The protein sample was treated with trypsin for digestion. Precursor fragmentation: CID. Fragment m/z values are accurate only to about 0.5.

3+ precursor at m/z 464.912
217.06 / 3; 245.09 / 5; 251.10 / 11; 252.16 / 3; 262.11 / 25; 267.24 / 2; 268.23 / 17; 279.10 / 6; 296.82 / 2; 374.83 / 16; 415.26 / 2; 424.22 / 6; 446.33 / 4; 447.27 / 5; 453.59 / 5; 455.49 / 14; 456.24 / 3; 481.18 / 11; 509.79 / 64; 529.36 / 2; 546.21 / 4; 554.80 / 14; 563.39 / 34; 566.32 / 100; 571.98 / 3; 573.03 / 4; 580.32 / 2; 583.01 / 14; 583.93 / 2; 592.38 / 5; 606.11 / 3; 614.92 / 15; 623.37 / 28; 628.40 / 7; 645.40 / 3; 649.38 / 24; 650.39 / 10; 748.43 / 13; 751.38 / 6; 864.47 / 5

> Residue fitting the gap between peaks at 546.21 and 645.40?
Observed 99.19, residue mass 99.07, matched to valine (V).

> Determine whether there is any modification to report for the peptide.
Yes. Modification(s): a heavy SILAC label on K12.

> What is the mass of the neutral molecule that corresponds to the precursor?
1391.714 Da = 3 × (m/z − 1.00728).

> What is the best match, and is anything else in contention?
FNIGNVPMHDIK[Label:13C(6)15N(2)] (prob. 99%)

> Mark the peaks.
mz,ion
245.09,b2-NH3
251.10,y2-NH3
262.11,b2
268.23,y2
374.83,y6++
424.22,y7++
481.18,y8++
509.79,y9++
546.21,b5
563.39,b10++
566.32,y10++
623.37,y11++
645.40,b6
748.43,y6